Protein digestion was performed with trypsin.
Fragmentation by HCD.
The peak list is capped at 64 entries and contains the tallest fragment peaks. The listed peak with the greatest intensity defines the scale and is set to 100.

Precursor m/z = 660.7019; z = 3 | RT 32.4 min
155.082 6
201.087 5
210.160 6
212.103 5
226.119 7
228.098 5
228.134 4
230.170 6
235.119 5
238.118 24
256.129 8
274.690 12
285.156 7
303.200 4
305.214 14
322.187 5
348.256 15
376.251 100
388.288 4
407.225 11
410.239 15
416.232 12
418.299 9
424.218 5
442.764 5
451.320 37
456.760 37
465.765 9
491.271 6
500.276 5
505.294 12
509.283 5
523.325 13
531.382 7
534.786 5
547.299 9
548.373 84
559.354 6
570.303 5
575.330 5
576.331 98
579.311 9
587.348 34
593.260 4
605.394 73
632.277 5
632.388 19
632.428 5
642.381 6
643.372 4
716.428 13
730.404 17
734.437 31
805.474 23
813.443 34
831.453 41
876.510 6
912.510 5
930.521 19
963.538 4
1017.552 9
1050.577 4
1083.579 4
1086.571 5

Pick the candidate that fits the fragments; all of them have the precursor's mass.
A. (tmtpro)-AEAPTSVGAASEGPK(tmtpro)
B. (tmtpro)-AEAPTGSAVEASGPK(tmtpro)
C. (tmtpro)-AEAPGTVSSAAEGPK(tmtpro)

C. How many b and y ions does each candidate match? 11 for A, 10 for B and 18 for C.

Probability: 0.99
Fragment matches: internal PG 155.082, internal EA 201.087, internal APG 226.119, internal PGT-H2O 238.118, internal PGT 256.129, y2++ 274.690, y3++ 303.200, cleaved tag 305.214, a1 348.256, b1 376.251, y1 451.320, b2 505.294, y2 548.373, y9++ 575.330, b3 576.331, y3 605.394, y4-H2O 716.428, b5 730.404, y4 734.437, y5 805.474, b6-H2O 813.443, b6 831.453, y6 876.510, b7-H2O 912.510, b7 930.521, y7 963.538, b8 1017.552, y8 1050.577, b9-H2O 1086.571